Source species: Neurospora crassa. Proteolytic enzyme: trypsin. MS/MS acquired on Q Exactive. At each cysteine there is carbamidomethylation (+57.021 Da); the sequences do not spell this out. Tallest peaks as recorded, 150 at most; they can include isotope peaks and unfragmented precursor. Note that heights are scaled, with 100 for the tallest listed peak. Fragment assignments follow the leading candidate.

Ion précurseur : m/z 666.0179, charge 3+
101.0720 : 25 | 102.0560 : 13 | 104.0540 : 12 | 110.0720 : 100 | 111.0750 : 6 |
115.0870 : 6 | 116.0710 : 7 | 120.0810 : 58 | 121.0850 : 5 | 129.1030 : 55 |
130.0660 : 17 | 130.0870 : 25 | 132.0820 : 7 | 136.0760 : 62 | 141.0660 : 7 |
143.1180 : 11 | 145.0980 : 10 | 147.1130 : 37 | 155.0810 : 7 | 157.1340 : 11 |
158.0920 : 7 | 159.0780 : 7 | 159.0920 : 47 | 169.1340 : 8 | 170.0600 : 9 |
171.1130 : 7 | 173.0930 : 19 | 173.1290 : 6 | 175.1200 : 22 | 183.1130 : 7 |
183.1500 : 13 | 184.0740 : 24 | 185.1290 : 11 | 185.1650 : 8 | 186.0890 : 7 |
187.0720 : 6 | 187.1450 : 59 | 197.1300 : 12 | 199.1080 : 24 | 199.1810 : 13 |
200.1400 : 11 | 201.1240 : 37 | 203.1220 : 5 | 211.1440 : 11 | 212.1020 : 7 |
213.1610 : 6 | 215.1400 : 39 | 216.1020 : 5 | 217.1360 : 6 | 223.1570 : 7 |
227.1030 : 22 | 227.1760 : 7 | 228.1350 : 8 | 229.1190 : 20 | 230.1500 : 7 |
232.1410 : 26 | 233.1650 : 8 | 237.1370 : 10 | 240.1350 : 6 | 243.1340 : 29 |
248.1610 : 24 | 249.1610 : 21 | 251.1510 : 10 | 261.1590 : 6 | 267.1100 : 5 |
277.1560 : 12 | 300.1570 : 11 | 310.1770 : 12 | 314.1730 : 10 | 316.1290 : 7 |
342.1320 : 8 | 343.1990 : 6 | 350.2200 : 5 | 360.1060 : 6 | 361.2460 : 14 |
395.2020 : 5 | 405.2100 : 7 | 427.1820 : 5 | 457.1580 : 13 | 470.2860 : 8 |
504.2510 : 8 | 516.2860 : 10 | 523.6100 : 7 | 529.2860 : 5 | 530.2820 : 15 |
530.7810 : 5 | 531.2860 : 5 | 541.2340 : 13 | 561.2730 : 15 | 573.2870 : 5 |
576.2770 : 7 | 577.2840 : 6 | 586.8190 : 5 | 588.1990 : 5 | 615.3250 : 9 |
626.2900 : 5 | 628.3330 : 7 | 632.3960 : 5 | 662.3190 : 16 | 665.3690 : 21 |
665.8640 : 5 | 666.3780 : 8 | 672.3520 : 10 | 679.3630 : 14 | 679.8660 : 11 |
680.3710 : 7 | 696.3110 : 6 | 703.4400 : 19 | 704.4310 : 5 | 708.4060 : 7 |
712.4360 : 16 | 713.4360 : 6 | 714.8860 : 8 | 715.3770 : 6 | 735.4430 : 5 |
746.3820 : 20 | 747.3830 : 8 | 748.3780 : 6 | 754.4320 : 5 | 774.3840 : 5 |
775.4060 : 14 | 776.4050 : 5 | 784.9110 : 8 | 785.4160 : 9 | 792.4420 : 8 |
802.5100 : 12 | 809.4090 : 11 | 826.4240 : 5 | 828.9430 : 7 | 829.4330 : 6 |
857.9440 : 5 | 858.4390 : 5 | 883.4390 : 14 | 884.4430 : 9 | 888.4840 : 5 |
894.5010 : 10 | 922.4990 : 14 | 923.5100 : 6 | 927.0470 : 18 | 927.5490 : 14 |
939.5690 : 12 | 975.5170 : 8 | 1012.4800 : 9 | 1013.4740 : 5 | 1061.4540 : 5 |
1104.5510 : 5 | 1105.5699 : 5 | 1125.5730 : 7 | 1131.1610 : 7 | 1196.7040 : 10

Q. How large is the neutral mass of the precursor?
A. Multiplying (m/z − 1.00728) by 3 gives a neutral mass of 1995.032 Da.

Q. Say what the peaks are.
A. y1 at 147.1130, y2 at 248.1610, y3 at 361.2460, y6 at 632.3960, y7 at 703.4400, y8 at 802.5100, y9 at 939.5690, y9 2+ at 470.2860, y12 at 1196.7040, y16 2+ at 828.9430, b2 at 211.1440, y1-H2O at 129.1030, y1-NH3 at 130.0870, y2-H2O at 230.1500, y2-NH3 2+ at 116.0710, b16-H2O 2+ at 809.4090, a2 at 183.1500, internal-PED at 342.1320, internal-ASAI at 343.1990, internal-LHV at 350.2200, internal-EDD at 360.1060, internal-SGLH at 395.2020, internal-PEDD at 457.1580, internal-PEDDM at 588.1990, immonium E at 102.0560, immonium M at 104.0540, immonium H at 110.0720, immonium H M+1 at 111.0750

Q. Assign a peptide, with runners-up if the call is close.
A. LPEDDMVSGLHVASAILTK
Estimated confidence: 99%
Competing matches: none in contention